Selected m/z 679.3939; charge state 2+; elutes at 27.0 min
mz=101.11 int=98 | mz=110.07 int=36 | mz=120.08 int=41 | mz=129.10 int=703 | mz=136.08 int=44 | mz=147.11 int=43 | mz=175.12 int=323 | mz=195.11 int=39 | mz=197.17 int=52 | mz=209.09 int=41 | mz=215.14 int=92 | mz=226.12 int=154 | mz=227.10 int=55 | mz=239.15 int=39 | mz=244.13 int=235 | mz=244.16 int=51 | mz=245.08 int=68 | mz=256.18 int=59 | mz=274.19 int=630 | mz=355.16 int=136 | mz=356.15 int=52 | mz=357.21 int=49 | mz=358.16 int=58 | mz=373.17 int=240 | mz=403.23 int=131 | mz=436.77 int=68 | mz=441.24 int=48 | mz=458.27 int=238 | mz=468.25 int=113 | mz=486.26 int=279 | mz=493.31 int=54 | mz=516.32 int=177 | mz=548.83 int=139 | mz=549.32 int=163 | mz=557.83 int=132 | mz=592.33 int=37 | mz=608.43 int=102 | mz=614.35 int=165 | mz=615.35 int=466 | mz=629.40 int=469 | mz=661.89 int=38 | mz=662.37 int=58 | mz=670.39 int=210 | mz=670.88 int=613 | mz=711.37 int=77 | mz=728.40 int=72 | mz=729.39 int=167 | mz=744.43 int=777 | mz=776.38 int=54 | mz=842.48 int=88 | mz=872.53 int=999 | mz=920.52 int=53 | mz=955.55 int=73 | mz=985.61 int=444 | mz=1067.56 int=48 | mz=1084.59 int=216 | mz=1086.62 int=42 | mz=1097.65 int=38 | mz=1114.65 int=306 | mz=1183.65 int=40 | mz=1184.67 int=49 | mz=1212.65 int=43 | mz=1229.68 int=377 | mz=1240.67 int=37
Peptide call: KDEVKELLEVR - confident
Modifications: none | Formula: C59H104N16O20 | Calculated mass: 1356.7613 Da | Precursor mass error: +8.8 ppm | Intensity explained: 62% | Protein match: GntR family transcriptional regulator, transcriptional repressor for pyruvate dehydrogenase complex (SAMN02745219_00778, A0A1M6CW18) | Stretches of unproven order: V4-E6
Labelled peaks: a1 at 101.11; y1 at 175.12; b2-H2O at 226.12; b2-NH3 at 227.10; b2 at 244.13; DE internal at 245.08; y2-H2O at 256.18; y2 at 274.19; b3-H2O at 355.16; b3-NH3 at 356.15; EVK internal at 357.21; b3 at 373.17; y3 at 403.23; EVKE internal at 486.26; y8++ at 493.31; y4 at 516.32; y9-H2O++ at 548.83; y9-NH3++ at 549.32; y9++ at 557.83; b10++ at 592.33; y10++ at 615.35; y5 at 629.40; parent-H2O++ at 670.39; parent-NH3++ at 670.88; b6-H2O at 711.37; b6 at 729.39; b7 at 842.48; b8 at 955.55; y8 at 985.61; b9-NH3 at 1067.56; b9 at 1084.59; y9 at 1114.65; b10 at 1183.65; y10-NH3 at 1212.65; y10 at 1229.68

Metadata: Material from Desulfofundulus sp. TPOSR was analysed. Sample conditions: strain: TPOSR (DSM 110707); genome: GCF_011393055.1; material: cells; treatment: lactate (20 mM) as electron donor; time: mid-exponential phase. Proteins were proteolysed with trypsin. Instrument: Orbitrap Exploris 480; fragmentation: HCD.